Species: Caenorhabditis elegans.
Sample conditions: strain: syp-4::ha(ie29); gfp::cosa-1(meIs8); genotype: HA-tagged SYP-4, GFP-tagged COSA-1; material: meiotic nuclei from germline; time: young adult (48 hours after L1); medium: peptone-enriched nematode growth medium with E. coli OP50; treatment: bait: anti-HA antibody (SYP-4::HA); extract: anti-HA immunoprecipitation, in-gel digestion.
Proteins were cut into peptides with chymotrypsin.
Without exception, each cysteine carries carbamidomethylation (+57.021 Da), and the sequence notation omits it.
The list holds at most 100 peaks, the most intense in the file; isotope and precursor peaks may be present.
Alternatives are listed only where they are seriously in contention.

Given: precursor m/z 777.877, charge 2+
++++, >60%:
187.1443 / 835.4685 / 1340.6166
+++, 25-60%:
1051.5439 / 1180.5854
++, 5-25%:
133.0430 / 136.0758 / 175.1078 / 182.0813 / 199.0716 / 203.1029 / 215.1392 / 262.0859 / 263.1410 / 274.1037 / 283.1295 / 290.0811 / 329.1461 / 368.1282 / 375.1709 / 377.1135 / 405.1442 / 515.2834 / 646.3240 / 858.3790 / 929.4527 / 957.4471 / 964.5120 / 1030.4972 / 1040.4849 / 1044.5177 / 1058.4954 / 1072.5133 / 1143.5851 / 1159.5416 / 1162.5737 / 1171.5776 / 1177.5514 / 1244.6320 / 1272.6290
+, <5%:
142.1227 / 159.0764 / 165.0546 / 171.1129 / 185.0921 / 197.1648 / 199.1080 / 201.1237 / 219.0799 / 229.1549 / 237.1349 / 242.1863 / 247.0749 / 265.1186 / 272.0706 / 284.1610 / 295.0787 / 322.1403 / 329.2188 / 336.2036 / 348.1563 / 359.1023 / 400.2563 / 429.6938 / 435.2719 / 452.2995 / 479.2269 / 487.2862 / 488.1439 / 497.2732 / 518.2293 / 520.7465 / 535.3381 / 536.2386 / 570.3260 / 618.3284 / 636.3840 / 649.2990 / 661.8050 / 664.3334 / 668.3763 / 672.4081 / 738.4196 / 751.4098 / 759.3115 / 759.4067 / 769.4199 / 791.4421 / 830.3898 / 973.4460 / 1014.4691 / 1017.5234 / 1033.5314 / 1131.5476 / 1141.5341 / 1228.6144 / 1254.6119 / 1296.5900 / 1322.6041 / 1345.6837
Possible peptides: {"TICESEPRVVTTY": 0.99}
Mods: only the fixed ones
Elemental formula: C66H107N17O24S
Share of listed intensity explained: 68%
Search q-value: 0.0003
Protein match: phenylalanine--tRNA ligase (fars-2, G5ECI8)
Protein's organism: Caenorhabditis elegans
Peak assignments: 133.0430: imm(C(cam)), 136.0758: imm(Y), 175.1078: int(TT-CO), 182.0813: y1, 185.0921: int(TT-H2O), 187.1443: a2, 201.1237: int(VT), 203.1029: int(TT), 215.1392: b2, 262.0859: int(CE-CO), 265.1186: y2-H2O, 272.0706: int(CE-H2O), 283.1295: y2, 290.0811: int(CE), 359.1023: int(CES-H2O), 375.1709: b3, 377.1135: int(CES), 452.2995: int(PRVV), 661.8050: y11-H2O^2+, 738.4196: y6, 835.4685: y7, 964.5120: y8, 973.4460: b8, 1033.5314: y9-H2O, 1044.5177: a9, 1051.5439: y9, 1072.5133: b9, 1143.5851: a10, 1162.5737: y10-H2O, 1171.5776: b10, 1180.5854: y10, 1244.6320: a11, 1254.6119: b11-H2O, 1272.6290: b11, 1322.6041: y11-H2O, 1340.6166: y11